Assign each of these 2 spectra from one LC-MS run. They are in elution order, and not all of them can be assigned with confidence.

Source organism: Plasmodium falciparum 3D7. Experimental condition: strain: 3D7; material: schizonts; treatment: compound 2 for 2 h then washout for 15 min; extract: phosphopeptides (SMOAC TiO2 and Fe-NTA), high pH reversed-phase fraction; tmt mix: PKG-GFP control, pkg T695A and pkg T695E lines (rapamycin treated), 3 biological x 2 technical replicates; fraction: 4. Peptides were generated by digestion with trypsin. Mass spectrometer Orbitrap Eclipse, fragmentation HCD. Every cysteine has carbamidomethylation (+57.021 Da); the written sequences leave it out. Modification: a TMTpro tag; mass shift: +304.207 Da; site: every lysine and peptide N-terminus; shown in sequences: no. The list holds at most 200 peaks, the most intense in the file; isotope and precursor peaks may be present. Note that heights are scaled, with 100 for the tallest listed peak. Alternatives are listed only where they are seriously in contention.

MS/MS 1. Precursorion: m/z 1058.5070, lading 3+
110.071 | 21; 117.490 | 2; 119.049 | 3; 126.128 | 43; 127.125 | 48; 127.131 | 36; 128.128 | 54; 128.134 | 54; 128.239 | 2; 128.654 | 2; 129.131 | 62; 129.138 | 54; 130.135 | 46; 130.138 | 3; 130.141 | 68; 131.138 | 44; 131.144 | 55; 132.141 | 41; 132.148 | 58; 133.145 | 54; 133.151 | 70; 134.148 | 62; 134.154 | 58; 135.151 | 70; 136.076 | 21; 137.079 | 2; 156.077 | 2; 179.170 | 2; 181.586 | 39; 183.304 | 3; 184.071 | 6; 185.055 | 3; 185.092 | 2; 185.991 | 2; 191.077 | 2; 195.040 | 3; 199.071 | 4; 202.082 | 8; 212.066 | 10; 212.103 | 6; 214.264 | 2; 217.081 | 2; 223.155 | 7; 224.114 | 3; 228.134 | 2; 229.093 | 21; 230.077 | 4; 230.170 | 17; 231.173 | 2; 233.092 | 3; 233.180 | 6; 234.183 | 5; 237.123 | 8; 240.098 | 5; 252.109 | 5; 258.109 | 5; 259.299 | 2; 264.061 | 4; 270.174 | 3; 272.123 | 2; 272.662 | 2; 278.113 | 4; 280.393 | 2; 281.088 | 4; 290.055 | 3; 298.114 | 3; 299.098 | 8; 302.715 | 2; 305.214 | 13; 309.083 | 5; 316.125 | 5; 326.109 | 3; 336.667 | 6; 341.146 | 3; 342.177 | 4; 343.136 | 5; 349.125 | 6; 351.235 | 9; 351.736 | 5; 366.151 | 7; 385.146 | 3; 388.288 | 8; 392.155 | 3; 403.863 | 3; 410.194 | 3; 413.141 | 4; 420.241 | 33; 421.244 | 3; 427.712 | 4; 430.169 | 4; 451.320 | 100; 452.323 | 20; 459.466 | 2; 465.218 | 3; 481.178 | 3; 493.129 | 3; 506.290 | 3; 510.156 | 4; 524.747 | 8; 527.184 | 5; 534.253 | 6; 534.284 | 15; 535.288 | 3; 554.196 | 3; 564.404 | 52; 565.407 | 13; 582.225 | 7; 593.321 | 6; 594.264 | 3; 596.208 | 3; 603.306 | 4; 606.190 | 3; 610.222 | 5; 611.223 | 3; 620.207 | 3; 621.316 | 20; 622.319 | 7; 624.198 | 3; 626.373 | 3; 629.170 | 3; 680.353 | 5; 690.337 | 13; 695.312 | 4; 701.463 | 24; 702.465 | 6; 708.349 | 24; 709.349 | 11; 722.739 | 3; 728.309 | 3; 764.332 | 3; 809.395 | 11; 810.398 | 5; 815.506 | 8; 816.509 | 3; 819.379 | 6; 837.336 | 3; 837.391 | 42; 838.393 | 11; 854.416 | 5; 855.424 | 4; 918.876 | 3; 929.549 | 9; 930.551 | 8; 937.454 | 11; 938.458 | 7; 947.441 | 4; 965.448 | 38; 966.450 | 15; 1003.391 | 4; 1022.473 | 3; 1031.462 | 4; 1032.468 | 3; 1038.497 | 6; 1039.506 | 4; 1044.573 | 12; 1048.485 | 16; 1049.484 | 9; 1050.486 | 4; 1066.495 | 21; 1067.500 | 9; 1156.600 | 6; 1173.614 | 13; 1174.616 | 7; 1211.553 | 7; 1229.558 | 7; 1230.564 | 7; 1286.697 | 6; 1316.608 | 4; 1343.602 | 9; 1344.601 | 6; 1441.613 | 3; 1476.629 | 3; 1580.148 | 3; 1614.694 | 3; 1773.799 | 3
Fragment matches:
| m/z | ion |
|---|---|
| 451.320 | y1 +K |
| 564.404 | y2 +I |
| 701.463 | y3 +H |
| 351.235 | y3++ |
| 815.506 | y4 +N |
| 929.549 | y5 +N |
| 1044.573 | y6 +D |
| 1173.614 | y7 +E |
| 1286.697 | y8 +I |
| 420.241 | b1 +D |
| 534.284 | b2 +N |
| 621.316 | b3 +S |
| 708.349 | b4 +S |
| 837.391 | b5 +E |
| 965.448 | b6 +Q |
| 1066.495 | b7 +T |
| 1229.558 | b8 +Y |
| 1343.602 | b9 +N |
| 1156.600 | y7-NH3 |
| 603.306 | b3-H2O |
| 690.337 | b4-H2O |
| 819.379 | b5-H2O |
| 947.441 | b6-H2O |
| 1048.485 | b7-H2O |
| 1211.553 | b8-H2O |
| 506.290 | a2 |
| 593.321 | a3 |
| 680.353 | a4 |
| 809.395 | a5 |
| 937.454 | a6 |
| 1038.497 | a7 |
| 184.071 | NS-H2O internal |
| 199.071 | SE-H2O internal |
| 202.082 | NS internal |
| 217.081 | SE internal |
| 224.114 | NH-CO internal |
| 228.134 | NI internal |
| 229.093 | NN internal |
| 230.077 | DN internal |
| 240.098 | EQ-H2O internal |
| 252.109 | NH internal |
| 258.109 | EQ internal |
| 278.113 | YN internal |
| 298.114 | NNS-H2O internal |
| 316.125 | NNS internal |
| 342.177 | NNI internal |
| 343.136 | NNN internal |
| 366.151 | NNH internal |
| 392.155 | YNN internal |
| 430.169 | NNSN internal |
| 481.178 | DNNH internal |
| 110.071 | imm. H |
| 136.076 | imm. Y |
| 305.214 | intact tag |
| 126.128 | reporter ion |
| 127.125 | reporter ion |
| 127.131 | reporter ion |
| 128.128 | reporter ion |
| 128.134 | reporter ion |
| 129.131 | reporter ion |
| 129.138 | reporter ion |
| 130.135 | reporter ion |
| 130.138 | reporter ion |
| 130.141 | reporter ion |
| 131.138 | reporter ion |
| 131.144 | reporter ion |
| 132.141 | reporter ion |
| 132.148 | reporter ion |
| 133.145 | reporter ion |
| 133.151 | reporter ion |
| 134.148 | reporter ion |
| 134.154 | reporter ion |
| 135.151 | reporter ion |
| 137.079 | imm. Y isotope |
| 351.736 | y3++ isotope |
| 421.244 | b1 isotope |
| 452.323 | y1 isotope |
| 535.288 | b2 isotope |
| 565.407 | y2 isotope |
| 622.319 | b3 isotope |
| 702.465 | y3 isotope |
| 709.349 | b4 isotope |
| 810.398 | a5 isotope |
| 816.509 | y4 isotope |
| 838.393 | b5 isotope |
| 930.551 | y5 isotope |
| 938.458 | a6 isotope |
| 966.450 | b6 isotope |
| 1039.506 | a7 isotope |
| 1049.484 | b7-H2O isotope |
| 1050.486 | b7-H2O 2nd isotope |
| 1067.500 | b7 isotope |
| 1174.616 | y7 isotope |
| 1230.564 | b8 isotope |
| 1344.601 | b9 isotope |
Putative peptide: DNSSEQTYNNSNNNIEDNNHIK via the M+1 peak
Confidence in the match: 90%
Lower-ranked matches: none

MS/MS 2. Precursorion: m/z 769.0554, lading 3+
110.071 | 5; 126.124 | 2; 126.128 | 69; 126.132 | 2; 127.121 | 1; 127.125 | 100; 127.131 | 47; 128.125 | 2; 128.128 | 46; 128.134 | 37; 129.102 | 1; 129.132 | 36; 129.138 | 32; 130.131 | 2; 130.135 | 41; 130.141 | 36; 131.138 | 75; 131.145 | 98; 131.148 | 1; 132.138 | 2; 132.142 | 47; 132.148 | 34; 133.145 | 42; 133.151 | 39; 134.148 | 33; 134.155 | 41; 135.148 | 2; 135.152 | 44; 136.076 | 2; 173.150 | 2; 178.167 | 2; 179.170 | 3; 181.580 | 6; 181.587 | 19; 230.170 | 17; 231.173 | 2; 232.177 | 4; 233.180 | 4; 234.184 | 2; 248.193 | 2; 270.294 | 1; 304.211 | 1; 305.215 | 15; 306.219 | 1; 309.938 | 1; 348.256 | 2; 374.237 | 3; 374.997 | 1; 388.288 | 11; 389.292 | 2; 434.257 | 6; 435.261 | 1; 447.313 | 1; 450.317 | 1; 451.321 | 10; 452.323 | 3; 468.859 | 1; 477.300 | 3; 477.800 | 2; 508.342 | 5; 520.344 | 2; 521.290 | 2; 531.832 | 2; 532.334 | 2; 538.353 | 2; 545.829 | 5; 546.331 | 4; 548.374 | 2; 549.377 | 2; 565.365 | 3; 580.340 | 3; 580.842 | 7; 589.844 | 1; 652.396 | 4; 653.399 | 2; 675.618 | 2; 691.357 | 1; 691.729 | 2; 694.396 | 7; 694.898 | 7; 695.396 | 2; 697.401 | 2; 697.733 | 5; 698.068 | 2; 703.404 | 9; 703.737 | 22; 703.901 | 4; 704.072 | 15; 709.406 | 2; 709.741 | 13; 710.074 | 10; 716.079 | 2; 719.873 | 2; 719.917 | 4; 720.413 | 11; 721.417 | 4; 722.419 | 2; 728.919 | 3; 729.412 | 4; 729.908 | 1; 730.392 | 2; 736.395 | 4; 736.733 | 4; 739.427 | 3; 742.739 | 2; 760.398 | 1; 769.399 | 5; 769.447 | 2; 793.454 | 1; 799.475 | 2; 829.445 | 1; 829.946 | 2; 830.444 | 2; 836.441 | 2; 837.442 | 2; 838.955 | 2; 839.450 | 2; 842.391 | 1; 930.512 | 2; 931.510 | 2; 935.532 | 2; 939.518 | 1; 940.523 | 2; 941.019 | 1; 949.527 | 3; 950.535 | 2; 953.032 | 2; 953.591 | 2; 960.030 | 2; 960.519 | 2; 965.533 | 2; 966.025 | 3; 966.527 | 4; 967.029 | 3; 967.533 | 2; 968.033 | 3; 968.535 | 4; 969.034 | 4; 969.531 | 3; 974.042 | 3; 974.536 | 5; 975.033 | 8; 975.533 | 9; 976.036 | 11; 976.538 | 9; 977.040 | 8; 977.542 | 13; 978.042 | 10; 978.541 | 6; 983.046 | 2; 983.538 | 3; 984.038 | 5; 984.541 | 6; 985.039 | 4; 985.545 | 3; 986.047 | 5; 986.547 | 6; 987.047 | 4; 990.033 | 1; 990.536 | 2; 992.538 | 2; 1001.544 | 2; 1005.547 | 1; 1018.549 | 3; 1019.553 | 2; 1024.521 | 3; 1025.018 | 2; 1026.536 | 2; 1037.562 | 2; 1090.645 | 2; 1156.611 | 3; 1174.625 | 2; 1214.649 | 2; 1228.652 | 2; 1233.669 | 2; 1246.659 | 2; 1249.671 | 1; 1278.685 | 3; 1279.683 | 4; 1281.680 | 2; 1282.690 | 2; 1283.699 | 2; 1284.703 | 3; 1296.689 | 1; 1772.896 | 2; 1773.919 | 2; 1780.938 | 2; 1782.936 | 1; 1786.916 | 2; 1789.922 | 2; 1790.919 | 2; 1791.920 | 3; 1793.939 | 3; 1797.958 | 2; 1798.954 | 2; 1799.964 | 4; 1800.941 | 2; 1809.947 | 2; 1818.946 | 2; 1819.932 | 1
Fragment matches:
| m/z | ion |
|---|---|
| 451.321 | y1 +K |
| 565.365 | y2 +N |
| 652.396 | y3 +S |
| 434.257 | b1 +E |
| 521.290 | b2 +S |
| 953.591 | b3 +K |
| 477.300 | b3++ |
| 1090.645 | b4 +H |
| 545.829 | b4++ |
| 836.441 | y5-H3PO4 |
| 949.527 | y6-H3PO4 |
| 580.340 | b5-H3PO4++ |
| 694.396 | b7-H3PO4++ |
| 110.071 | imm. H |
| 305.215 | intact tag |
| 126.124 | reporter ion |
| 126.128 | reporter ion |
| 126.132 | reporter ion |
| 127.121 | reporter ion |
| 127.125 | reporter ion |
| 127.131 | reporter ion |
| 128.125 | reporter ion |
| 128.128 | reporter ion |
| 128.134 | reporter ion |
| 129.132 | reporter ion |
| 129.138 | reporter ion |
| 130.131 | reporter ion |
| 130.135 | reporter ion |
| 130.141 | reporter ion |
| 131.138 | reporter ion |
| 131.145 | reporter ion |
| 131.148 | reporter ion |
| 132.138 | reporter ion |
| 132.142 | reporter ion |
| 132.148 | reporter ion |
| 133.145 | reporter ion |
| 133.151 | reporter ion |
| 134.148 | reporter ion |
| 134.155 | reporter ion |
| 135.148 | reporter ion |
| 135.152 | reporter ion |
| 306.219 | intact tag isotope |
| 435.261 | b1 isotope |
| 452.323 | y1 isotope |
| 477.800 | b3++ isotope |
| 546.331 | b4++ isotope |
| 580.842 | b5-H3PO4++ isotope |
| 653.399 | y3 isotope |
| 694.898 | b7-H3PO4++ isotope |
| 695.396 | b7-H3PO4++ 2nd isotope |
| 837.442 | y5-H3PO4 isotope |
| 950.535 | y6-H3PO4 isotope |
Putative peptide: ESKHS[Phospho]LDS[Phospho]SNK via the M+1 peak
Confidence in the match: 60%
Lower-ranked matches: none